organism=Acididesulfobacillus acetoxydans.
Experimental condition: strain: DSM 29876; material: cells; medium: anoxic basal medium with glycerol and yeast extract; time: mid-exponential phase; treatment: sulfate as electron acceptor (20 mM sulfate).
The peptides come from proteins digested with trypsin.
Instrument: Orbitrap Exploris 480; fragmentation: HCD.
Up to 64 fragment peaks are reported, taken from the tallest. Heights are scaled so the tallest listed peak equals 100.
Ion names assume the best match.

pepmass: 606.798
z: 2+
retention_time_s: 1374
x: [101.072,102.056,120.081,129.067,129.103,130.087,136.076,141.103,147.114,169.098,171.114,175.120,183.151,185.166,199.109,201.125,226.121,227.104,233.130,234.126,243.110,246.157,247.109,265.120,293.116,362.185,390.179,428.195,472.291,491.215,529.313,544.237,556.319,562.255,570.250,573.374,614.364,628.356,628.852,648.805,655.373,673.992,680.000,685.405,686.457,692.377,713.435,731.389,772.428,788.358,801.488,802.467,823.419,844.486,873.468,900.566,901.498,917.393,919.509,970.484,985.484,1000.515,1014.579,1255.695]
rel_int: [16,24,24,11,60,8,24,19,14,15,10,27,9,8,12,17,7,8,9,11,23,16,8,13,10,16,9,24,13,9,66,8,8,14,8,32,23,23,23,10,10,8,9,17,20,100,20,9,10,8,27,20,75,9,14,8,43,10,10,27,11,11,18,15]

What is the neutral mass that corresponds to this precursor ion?
Applying (m/z − 1.00728) × 2 yields 1211.581 Da.

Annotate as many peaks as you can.
y1 = 175.12; y4 = 472.29; y5 = 529.31; y6 = 692.38; y7 = 823.42; y8 = 970.48; b2 = 129.07; b3 = 243.11; b4 = 390.18; a2 = 101.07; a4 = 362.19; imm(F) = 120.08; imm(Y) = 136.08

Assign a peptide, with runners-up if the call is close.
GANFMYGPTVR 99%
Likely also present: APYTEPEEVDIANKIK, charge 3, m/z 606.32; its peaks: y1 = 147.11; b2 = 169.10; b5 = 562.26; y5 = 573.37; y6 = 686.46; y7 = 801.49; b8 = 917.39; y11 = 1255.70